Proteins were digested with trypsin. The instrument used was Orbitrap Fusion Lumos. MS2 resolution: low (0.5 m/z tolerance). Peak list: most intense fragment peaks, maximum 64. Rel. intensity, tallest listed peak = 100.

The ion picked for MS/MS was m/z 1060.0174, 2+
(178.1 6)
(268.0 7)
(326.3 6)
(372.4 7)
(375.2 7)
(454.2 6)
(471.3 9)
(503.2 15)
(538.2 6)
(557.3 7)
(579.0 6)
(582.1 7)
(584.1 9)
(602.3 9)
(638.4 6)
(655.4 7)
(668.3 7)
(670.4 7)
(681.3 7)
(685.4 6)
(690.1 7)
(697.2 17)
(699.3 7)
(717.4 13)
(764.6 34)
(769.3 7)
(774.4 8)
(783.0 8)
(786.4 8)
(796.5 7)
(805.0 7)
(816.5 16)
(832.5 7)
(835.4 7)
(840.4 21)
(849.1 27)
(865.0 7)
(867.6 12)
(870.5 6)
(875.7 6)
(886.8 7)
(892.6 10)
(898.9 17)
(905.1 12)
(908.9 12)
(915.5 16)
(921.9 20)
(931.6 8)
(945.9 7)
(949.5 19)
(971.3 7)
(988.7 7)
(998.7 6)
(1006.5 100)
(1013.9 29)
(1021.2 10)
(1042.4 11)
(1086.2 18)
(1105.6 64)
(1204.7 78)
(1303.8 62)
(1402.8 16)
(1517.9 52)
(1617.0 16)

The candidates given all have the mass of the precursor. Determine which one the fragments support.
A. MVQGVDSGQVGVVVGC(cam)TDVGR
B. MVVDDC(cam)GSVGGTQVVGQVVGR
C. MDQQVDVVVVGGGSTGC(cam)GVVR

Which one? C, MDQQVDVVVVGGGSTGC(cam)GVVR.

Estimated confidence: confident
Assignments: 375.2 is b3 | 503.2 is b4 | 602.3 is b5 | 699.3 is b6-H2O | 717.4 is b6 | 816.5 is b7 | 835.4 is y8 | 892.6 is y9 | 915.5 is b8 | 931.6 is y10-H2O | 949.5 is y10 | 988.7 is y11-H2O | 1006.5 is y11 | 1105.6 is y12 | 1204.7 is y13 | 1303.8 is y14 | 1402.8 is y15 | 1517.9 is y16 | 1617.0 is y17